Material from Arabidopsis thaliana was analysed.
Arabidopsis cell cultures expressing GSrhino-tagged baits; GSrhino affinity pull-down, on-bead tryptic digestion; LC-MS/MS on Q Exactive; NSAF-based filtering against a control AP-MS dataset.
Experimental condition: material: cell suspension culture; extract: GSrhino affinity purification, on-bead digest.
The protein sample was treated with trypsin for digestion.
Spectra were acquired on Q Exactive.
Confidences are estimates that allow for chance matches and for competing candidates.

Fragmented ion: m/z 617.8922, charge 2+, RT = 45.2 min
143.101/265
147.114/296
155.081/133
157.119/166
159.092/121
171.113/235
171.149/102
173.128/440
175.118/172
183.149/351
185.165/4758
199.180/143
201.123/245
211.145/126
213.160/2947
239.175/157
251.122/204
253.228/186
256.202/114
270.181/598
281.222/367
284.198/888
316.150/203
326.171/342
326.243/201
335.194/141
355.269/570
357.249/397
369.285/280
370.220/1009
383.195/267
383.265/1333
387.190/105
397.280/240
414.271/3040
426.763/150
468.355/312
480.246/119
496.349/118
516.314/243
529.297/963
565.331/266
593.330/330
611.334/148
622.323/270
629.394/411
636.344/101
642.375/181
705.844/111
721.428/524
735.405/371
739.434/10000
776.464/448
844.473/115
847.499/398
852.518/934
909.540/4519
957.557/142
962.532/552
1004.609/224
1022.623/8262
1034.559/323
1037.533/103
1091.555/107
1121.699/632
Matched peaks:
- 147.114: y1
- 357.249: y3
- 414.271: y4
- 529.297: y5
- 642.375: y6
- 739.434: y7
- 370.220: y7 2+
- 852.518: y8
- 426.763: y8 2+
- 909.540: y9
- 1022.623: y10
- 1121.699: y11
- 213.160: b2
- 326.243: b3
- 383.265: b4
- 496.349: b5
- 721.428: y7-H2O
- 1004.609: y10-H2O
- 185.165: a2
- 355.269: a4
- 468.355: a5
- 155.081: internal-GP
- 171.113: internal-LG
- 183.149: internal-LP-CO
- 211.145: internal-LP
- 270.181: internal-VLG
- 284.198: internal-LGL
- 326.171: internal-PLD
- 383.195: internal-PLDG
- 480.246: internal-PLDGP
- 593.330: internal-PLDGPI
Ranked matches:
1) IVLGLPLDGPIK [very strong, 99%]
Formula: C59H103N13O15; Calculated monoisotopic mass: 1233.7697 Da; Mass error: +0.2 ppm; Bonds covered: 10 of 11; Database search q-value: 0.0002; Order not shown by the fragments: P10-I11
Likely also present: AAEDAFLDLIR (2+, m/z 617.33): y1 175.118, y4 516.314, y5 629.394, y6 776.464, y7 847.499, y8 962.532